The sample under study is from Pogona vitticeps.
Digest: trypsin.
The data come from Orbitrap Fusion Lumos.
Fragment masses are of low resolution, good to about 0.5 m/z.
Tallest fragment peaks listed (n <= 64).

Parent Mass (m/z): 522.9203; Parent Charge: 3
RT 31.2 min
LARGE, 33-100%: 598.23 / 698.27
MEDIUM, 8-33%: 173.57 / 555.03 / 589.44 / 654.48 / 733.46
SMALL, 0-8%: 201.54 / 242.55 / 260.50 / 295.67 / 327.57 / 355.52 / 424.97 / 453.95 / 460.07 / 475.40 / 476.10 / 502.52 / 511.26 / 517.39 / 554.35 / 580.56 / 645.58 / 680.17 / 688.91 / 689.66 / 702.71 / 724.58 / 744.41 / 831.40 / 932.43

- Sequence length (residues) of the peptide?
  It has 16 residues.

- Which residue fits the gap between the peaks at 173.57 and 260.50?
  The observed gap, 86.93, agrees with the residue mass of serine (S), 87.03.

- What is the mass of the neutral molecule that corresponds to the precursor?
  The m/z less the proton mass (1.00728), all multiplied by 3, is 1565.739 Da.

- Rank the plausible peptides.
  TASLSSATSGDGNRSR
Probability correct: 99%

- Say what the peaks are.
  173.57 b2, 260.50 b3, 475.40 y9^2, 517.39 precursor-H2O^3, 554.35 y11^2, 589.44 y5, 598.23 y12^2, 654.48 y13^2, 698.27 y14^2, 733.46 y15^2

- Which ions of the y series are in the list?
  y5, y9, y11, y12, y13, y14 and y15.

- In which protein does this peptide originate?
  Protein NDRG2 (NDRG2, A0A6J0UQN3), residues 345 to 360.

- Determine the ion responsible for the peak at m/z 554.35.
  m/z 554.35 is due to y11^2, that is, the last 11 residues (SATSGDGNRSR), charge 2+.